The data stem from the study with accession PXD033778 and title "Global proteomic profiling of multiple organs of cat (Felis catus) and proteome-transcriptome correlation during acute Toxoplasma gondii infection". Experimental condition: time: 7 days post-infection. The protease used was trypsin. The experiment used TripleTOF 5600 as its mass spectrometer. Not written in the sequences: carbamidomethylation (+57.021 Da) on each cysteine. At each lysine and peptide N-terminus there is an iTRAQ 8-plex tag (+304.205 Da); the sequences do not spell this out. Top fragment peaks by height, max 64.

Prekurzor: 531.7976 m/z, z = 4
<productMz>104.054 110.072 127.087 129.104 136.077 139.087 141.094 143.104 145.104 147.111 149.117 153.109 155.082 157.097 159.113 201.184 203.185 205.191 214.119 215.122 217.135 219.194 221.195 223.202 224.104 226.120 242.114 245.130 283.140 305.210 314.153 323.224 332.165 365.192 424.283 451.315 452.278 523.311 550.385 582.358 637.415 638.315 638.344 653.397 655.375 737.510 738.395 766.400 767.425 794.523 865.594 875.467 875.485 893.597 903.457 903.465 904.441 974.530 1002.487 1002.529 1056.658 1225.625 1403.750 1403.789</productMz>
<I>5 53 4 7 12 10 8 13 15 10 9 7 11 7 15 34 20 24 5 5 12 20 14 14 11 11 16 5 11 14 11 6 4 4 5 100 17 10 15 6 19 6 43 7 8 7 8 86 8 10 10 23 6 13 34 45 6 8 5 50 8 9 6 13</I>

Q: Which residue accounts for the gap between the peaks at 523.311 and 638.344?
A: Measured gap 115.033 versus residue mass 115.027: a match to aspartate (D).

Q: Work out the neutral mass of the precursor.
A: The m/z less the proton mass (1.00728), all multiplied by 4, is 2123.161 Da.

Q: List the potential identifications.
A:
  FADQHVPGSPFSVK - 99%

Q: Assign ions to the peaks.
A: 110.072: imm H; 127.087: internal PG-CO; 155.082: internal PG; 242.114: internal PGS; 305.210: intact tag; 365.192: internal QHV; 424.283: a1; 451.315: y1; 452.278: b1; 523.311: b2; 550.385: y2; 637.415: y3; 638.344: b3; 766.400: b4; 875.467: a5; 903.465: b5; 974.530: a6; 1002.529: b6; 1225.625: b9-H2O

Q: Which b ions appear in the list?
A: b1, b2, b3, b4, b5 and b6.